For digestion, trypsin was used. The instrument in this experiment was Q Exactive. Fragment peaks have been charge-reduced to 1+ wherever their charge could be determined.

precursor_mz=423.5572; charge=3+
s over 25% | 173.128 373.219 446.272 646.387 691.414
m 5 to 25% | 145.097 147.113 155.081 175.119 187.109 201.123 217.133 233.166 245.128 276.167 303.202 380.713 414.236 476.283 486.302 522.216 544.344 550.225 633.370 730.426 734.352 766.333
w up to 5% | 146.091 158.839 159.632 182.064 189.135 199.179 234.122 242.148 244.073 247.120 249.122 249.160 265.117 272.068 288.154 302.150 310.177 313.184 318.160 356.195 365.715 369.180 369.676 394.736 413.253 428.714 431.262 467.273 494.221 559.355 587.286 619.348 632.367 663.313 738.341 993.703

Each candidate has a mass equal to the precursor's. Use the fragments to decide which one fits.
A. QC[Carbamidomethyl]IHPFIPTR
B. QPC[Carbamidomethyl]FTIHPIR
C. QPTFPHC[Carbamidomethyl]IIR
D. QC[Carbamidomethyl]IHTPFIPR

A (QC[Carbamidomethyl]IHPFIPTR). b and y ion matches: 7 for A, 1 for B, 1 for C and 4 for D.

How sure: near certain
Fragment assignments:
* 175.119 = y1
* 272.068 = b2-NH3
* 276.167 = y2
* 356.195 = y3-NH3
* 365.715 = y6++
* 373.219 = y3
* 486.302 = y4
* 522.216 = b4-NH3
* 633.370 = y5
* 730.426 = y6
* 766.333 = b6-NH3